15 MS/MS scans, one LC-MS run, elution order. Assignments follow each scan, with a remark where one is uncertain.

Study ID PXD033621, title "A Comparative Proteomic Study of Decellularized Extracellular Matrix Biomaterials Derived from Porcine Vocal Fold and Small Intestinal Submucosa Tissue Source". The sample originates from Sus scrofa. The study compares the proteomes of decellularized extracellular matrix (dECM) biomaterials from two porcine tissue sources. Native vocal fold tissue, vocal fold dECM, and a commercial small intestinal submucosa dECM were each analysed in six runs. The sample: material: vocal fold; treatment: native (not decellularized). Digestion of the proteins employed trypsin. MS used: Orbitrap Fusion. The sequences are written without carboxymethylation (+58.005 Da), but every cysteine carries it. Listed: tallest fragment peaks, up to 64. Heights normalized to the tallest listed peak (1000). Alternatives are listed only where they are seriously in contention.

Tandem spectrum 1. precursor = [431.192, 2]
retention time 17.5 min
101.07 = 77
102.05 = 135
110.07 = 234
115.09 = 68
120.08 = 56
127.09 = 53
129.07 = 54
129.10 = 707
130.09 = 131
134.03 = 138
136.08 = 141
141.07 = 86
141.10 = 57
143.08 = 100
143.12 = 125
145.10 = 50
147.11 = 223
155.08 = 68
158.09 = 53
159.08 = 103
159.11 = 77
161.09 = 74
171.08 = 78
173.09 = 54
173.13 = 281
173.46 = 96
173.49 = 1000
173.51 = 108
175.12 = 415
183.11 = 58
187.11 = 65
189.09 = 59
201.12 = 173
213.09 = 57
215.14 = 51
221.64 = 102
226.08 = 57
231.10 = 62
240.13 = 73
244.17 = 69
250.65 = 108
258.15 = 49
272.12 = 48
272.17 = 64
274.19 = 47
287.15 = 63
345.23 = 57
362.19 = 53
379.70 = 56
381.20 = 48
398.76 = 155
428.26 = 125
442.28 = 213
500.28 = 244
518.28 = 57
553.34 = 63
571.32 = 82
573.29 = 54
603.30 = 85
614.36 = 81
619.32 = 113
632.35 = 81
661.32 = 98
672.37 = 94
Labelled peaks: y1 (175.12), y4 (442.28), a1 (102.05), y4²⁺ (221.64), y5 (603.30), a2 (231.10), y3 (345.23), y1-NH3 (158.09), y2 (274.19)
Leading candidate: EECPAVR
How sure: 90%
Elemental formula: C34H56N10O14S

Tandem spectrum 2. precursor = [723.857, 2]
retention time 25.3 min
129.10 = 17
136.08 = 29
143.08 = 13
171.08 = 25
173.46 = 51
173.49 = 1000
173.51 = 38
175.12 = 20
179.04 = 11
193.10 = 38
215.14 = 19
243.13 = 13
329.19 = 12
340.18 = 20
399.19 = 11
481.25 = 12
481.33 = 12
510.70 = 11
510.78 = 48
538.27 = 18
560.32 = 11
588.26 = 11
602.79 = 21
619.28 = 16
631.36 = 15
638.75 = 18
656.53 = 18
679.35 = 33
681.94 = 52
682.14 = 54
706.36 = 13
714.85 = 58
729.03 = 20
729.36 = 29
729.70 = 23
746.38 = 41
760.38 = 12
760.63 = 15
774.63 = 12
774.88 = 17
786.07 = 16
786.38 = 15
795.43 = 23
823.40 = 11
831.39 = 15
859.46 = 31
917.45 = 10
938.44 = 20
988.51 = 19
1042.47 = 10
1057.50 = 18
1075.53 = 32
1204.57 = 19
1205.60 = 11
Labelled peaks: prec-H2O²⁺ (714.85), y6 (746.38), y9 (1075.53), y7 (859.46), y6-NH3 (729.36), y10²⁺ (602.79), y1 (175.12), a2 (215.14), y8 (988.51), y10 (1204.57), y9²⁺ (538.27), y5 (631.36), b2 (243.13), b5 (588.26), y4 (560.32)
Leading candidate: ELESELDAEQKR
How sure: 99%
Elemental formula: C59H99N17O25

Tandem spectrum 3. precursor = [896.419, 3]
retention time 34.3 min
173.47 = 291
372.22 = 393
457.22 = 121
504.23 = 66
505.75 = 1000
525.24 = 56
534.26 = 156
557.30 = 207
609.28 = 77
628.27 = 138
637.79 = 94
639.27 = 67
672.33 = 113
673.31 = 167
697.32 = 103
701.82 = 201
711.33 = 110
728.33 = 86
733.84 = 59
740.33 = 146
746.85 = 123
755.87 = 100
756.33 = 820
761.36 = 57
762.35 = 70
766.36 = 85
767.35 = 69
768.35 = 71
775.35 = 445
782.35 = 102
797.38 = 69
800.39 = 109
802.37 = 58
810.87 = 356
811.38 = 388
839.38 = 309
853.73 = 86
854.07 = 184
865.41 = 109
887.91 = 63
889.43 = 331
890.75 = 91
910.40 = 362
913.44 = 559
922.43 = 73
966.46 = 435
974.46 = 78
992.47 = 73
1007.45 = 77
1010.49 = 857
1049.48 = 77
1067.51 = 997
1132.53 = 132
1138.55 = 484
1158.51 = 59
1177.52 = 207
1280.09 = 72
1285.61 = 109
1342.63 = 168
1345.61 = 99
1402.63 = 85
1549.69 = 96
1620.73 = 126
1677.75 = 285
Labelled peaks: y7²⁺ (505.75), y7 (1010.49), y8 (1138.55), y9 (1285.61), y7-H2O (992.47)
Leading candidate: GTLQCEASAVPSAEFQWYKDDKR
How sure: 60%

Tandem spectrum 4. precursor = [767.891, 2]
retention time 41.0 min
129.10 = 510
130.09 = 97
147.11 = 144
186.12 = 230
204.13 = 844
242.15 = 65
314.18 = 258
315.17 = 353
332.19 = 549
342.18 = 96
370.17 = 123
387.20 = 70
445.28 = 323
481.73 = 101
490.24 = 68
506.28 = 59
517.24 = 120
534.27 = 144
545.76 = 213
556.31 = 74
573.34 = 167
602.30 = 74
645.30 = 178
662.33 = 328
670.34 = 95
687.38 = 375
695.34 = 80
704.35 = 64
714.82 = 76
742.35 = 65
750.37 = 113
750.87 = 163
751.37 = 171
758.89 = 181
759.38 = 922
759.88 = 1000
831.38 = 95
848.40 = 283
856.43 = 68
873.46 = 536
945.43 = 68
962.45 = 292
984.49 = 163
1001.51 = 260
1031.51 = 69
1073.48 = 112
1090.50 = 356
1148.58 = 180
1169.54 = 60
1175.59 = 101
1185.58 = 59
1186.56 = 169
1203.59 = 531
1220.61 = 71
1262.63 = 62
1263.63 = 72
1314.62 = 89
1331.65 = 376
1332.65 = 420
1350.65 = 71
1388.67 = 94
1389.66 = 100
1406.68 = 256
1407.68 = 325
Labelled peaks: prec-NH3²⁺ 13C (759.88), prec-NH3²⁺ (759.38), y2 (204.13), y3 (332.19), y7 (873.46), b10 (1203.59), y1-H2O (129.10), y11-NH3 (1332.65), b11 (1331.65), y6 (687.38), b9 (1090.50), y3-NH3 (315.17), b6 (662.33), y12 13C (1407.68), y4 (445.28), b8 (962.45), b7 (848.40), y8 (1001.51), y3-H2O (314.18), y12 (1406.68), b2 (186.12), b9²⁺ (545.76), prec-H2O²⁺ (758.89), y9 (1148.58), b6-NH3 (645.30), b10-NH3 (1186.56), y5 (573.34), y8-NH3 (984.49), b5 (534.27), y1 (147.11), b4-NH3 (370.17), b5-NH3 (517.24), b9-NH3 (1073.48), b8²⁺ (481.73), a10 (1175.59), y12-NH3 (1389.66), y1-NH3 (130.09), b7-NH3 (831.38), b12 (1388.67), b11-NH3 (1314.62), b10²⁺ (602.30), y5-NH3 (556.31), y10 13C (1263.63), b4 (387.20), b8-NH3 (945.43), y7-NH3 (856.43), int QL (242.15), y10 (1262.63), b10-H2O (1185.58)
Leading candidate: KGSNFQWNQLQGK
How sure: 99%
Elemental formula: C68H103N21O20

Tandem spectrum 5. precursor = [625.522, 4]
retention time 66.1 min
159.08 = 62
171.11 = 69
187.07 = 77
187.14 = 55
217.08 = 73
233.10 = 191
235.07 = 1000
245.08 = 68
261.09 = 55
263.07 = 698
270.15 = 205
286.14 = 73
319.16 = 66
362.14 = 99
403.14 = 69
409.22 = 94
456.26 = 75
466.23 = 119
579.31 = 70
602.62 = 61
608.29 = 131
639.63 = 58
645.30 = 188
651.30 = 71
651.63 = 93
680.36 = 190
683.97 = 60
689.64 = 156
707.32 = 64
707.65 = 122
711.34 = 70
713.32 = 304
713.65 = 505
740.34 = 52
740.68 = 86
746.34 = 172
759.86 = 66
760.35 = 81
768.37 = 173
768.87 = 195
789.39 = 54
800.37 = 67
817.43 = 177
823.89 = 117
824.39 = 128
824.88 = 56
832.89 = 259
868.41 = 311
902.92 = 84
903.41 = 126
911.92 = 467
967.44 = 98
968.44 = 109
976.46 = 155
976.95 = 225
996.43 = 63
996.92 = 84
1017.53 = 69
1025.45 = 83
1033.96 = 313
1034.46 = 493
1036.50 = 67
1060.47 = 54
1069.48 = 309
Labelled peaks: a2 (235.07), b2 (263.07), y19³⁺ 13C (713.65), y18²⁺ 13C (1034.46), y16²⁺ (911.92), y18²⁺ (1033.96), y15²⁺ (868.41), y19²⁺ (1069.48), y19³⁺ (713.32), y14²⁺ (832.89), y13²⁺ 13C (768.87), int CV-CO (233.10), y6 (680.36), y7 (817.43), y13²⁺ (768.37), y20³⁺ (746.34), y18³⁺ (689.64), y16³⁺ (608.29), y14-H2O²⁺ 13C (824.39), y16-NH3²⁺ (903.41), y4 (466.23), y14-H2O²⁺ (823.89), b3 (362.14), y17-H2O²⁺ (967.44), y7²⁺ (409.22), y17³⁺ 13C (651.63), y16-H2O²⁺ (902.92), y18-NH3²⁺ (1025.45), y13-NH3²⁺ 13C (760.35), int AD (187.07), int ES (217.08), int VAD (286.14), y17³⁺ (651.30), y12²⁺ (711.34), int ADES (403.14), int VA (171.11), int DE (245.08), y3 (319.16), y13-NH3²⁺ (759.86), int SA (159.08), int CV (261.09), y19-H2O²⁺ (1060.47)
Leading candidate: TCVADESAENCDKSIHTLFGDK
How sure: 50%
Alternatives: TCVADESAENCDKSLHTLFGDK, probability 50%

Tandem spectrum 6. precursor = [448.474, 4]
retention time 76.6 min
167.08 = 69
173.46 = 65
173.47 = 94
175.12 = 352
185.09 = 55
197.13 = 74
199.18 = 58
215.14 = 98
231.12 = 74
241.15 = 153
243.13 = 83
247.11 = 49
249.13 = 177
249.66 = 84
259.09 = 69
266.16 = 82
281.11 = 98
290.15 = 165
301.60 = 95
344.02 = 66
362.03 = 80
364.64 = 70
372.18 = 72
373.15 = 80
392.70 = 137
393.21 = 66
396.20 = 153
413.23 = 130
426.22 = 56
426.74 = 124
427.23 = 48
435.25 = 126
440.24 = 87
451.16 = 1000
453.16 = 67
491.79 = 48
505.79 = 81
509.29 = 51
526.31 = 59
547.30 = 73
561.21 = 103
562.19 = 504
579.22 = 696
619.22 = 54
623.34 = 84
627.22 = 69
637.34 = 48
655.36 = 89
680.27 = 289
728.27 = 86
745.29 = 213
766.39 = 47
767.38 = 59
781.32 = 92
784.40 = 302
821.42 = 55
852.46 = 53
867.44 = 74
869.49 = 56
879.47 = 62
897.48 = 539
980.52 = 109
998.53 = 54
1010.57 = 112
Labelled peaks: y3 (451.16), y4 (579.22), b7 (897.48), y4-NH3 (562.19), y1 (175.12), b6 (784.40), y5 (680.27), b2-NH3 (249.13), y2 (290.15), b3-NH3 (396.20), b6²⁺ (392.70), b3 (413.23), b8 (1010.57), y4-H2O (561.21), y4-H2O²⁺ (281.11), int LT (215.14), y6 (781.32), b5 (655.36), b7-H2O²⁺ (440.24), int LE (243.13), b2 (266.16), b8²⁺ (505.79), int LT-H2O (197.13), b9-H2O²⁺ (547.30), int LEE (372.18), int EE (259.09), b7-H2O (879.47), b4 (526.31), b6-NH3 (767.38), a7 (869.49), b4-NH3 (509.29), b5-H2O (637.34), b6-H2O (766.39)
Leading candidate: KHFLEELLTTQCDR
How sure: 99%
Elemental formula: C77H123N21O26S

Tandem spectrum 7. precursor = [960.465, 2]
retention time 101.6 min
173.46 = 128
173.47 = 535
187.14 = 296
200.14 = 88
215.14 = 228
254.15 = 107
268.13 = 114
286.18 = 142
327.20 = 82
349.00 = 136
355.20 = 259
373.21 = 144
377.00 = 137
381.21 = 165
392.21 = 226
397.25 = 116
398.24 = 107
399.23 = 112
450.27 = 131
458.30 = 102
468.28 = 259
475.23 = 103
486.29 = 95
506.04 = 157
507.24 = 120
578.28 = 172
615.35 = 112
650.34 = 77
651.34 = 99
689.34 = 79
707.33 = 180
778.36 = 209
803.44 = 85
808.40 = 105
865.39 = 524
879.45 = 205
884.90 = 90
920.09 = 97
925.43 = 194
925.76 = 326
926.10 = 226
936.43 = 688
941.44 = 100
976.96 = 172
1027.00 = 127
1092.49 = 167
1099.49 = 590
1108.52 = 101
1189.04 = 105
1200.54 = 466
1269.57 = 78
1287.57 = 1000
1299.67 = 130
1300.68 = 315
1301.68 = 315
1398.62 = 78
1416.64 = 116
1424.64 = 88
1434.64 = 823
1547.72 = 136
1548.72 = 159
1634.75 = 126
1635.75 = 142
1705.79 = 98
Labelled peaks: y13 (1287.57), y14 (1434.64), y10 (936.43), y11 (1099.49), y9 (865.39), y12 (1200.54), a2 (187.14), b4-H2O (355.20), b5-H2O (468.28), b2 (215.14), y4 (392.21), y8 (778.36), y7 (707.33), y6 (578.28), y15 13C (1548.72), b4 (373.21), y16 13C (1635.75), b3 (286.18), y15 (1547.72), y16 (1634.75), y5 (507.24), y14-H2O (1416.64), b6-H2O (615.35), a5 (458.30), y17 (1705.79), b5 (486.29), b8-H2O (803.44), y13-H2O (1269.57)
Leading candidate: TLASLFSTYASAEADSGTK
How sure: 99%
Elemental formula: C83H130N20O32; Source protein: Myosin heavy chain 8 (MYH8, A0A8W4FM10)

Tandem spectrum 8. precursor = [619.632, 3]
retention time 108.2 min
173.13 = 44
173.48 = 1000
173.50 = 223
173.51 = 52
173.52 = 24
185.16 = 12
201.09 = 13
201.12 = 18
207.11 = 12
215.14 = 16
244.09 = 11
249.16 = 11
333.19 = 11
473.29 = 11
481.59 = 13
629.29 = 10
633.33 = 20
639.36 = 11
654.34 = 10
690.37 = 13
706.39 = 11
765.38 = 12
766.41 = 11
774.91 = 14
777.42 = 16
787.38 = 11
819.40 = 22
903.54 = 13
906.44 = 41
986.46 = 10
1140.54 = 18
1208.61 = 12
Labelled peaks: y8 (906.44), y7 (819.40), y5 (633.33), y10 (1140.54), b2 (244.09), y2 (333.19)
Leading candidate: DQFNLVSFSGEATQWK
How sure: 90%
Elemental formula: C84H121N21O27

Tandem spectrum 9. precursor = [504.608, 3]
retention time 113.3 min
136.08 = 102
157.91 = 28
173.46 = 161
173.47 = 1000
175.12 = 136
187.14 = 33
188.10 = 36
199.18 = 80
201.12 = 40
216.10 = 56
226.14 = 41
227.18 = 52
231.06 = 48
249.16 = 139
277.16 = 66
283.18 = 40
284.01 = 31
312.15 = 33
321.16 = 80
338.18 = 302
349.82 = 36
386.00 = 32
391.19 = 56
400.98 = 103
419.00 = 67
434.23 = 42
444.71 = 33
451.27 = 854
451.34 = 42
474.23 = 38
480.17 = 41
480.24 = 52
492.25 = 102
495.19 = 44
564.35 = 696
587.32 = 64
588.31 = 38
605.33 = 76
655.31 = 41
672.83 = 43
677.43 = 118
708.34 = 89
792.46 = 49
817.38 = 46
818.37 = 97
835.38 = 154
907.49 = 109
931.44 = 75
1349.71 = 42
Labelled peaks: y3 (451.27), y4 (564.35), y2 (338.18), b7 (835.38), a2 (249.16), y1 (175.12), y5 (677.43), y7 (907.49), b4 (492.25), immonium Y (136.08), b7-NH3 (818.37), y2-NH3 (321.16), int LL-CO (199.18), b5 (605.33), b8-NH3 (931.44), b2 (277.16), b5-H2O (587.32), int NT (216.10), b3 (391.19), int LL (227.18), y6 (792.46), int DD (231.06), b7-H2O (817.38), y3-NH3 (434.23), y3²⁺ (226.14), b4-H2O (474.23), b5-NH3 (588.31), int NT-CO (188.10)
Leading candidate: LYNTLDDLLLYR
How sure: 99%
Elemental formula: C70H110N16O21

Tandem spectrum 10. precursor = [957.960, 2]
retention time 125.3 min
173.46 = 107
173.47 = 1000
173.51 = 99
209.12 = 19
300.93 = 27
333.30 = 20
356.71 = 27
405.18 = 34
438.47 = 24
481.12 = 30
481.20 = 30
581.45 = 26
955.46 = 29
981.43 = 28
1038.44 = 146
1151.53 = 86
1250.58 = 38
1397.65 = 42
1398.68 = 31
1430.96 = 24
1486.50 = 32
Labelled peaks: y10 (1038.44), y11 (1151.53), y13 (1397.65), y12 (1250.58), b4 (405.18), y9 (981.43)
Leading candidate: AAFDIFVLGAEDGCISTK
How sure: 90%
Elemental formula: C85H131N19O29S; Source protein: Troponin C, slow skeletal and cardiac muscles (TNNC1, P63317)

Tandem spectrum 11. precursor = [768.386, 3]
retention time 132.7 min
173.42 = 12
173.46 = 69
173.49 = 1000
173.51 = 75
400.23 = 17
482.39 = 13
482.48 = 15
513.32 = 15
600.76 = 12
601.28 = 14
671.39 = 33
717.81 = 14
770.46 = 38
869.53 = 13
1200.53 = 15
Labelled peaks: y7 (770.46), y6 (671.39), y3 (400.23), b11 (1200.53), y4 (513.32), y8 (869.53)
Leading candidate: NGQNCALLEQAYAVVSALPQR
How sure: 90%
Elemental formula: C98H159N29O33S

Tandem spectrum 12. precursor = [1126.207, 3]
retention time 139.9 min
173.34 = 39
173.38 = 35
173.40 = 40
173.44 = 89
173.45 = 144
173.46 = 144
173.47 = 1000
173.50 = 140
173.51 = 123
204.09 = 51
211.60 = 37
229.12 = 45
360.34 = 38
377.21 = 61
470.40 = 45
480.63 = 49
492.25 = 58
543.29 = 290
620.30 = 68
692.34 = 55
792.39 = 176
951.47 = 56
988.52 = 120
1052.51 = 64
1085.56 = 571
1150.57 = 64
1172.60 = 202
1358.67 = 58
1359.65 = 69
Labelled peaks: y10 (1085.56), y10²⁺ (543.29), y11 (1172.60), y7 (792.39), y9 (988.52), y5 (620.30), b10-H2O (1150.57), b9-NH3 (1052.51), y3 (377.21), y13 (1358.67), y4 (492.25), b8-NH3 (951.47), b6 (692.34), b2 (229.12)
Leading candidate: DLFSQTLYTVSVSAVYDEGESPPVTAQDTTR
How sure: 90%
Elemental formula: C147H226N36O55

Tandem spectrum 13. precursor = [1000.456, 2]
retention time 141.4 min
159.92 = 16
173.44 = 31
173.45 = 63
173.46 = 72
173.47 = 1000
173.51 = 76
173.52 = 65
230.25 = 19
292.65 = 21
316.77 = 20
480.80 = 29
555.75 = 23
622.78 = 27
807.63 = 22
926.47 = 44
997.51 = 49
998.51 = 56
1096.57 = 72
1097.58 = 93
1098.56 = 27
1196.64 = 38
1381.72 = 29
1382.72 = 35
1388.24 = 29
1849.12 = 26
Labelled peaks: y9 13C (1097.58), y9 (1096.57), y8 13C (998.51), y8 (997.51), y7 (926.47), y12 13C (1382.72), y12 (1381.72)
Leading candidate: ACEEQDAVVASFEQLFR
How sure: 90%
Elemental formula: C86H130N22O31S; Source protein: Hyaluronan and proteoglycan link protein 3 (HAPLN3, A0A4X1U6R5)

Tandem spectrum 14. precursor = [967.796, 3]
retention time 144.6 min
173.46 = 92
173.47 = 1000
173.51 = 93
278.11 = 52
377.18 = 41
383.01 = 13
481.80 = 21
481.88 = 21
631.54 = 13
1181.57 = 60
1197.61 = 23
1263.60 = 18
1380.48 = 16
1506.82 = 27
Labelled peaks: y21²⁺ (1181.57), b2 (278.11), b3 (377.18), y14 (1506.82), y11 (1197.61)
Leading candidate: YNVYPTYDFACPIVDSIEGVTHALR
How sure: 60%

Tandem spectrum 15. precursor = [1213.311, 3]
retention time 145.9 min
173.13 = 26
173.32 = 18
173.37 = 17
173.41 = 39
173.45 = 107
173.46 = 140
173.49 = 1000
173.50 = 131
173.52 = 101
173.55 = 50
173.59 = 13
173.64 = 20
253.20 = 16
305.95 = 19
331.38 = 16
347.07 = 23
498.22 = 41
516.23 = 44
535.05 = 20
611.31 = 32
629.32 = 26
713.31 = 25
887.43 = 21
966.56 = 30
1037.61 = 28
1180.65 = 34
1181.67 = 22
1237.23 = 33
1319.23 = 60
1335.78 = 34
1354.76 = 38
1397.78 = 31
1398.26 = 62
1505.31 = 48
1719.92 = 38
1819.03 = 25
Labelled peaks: y29²⁺ (1505.31), b5 (516.23), b5-H2O (498.22), y17 (1719.92), y23²⁺ (1180.65), y13 (1335.78), b6-H2O (611.31), y27²⁺ (1397.78), y9 (966.56), y10 (1037.61), a2 (173.13), b6 (629.32), y18 (1819.03)
Leading candidate: SLEDALSQSAYITQQAIVAQNAAVQAVTAHANILK
How sure: 90%
Elemental formula: C158H261N45O53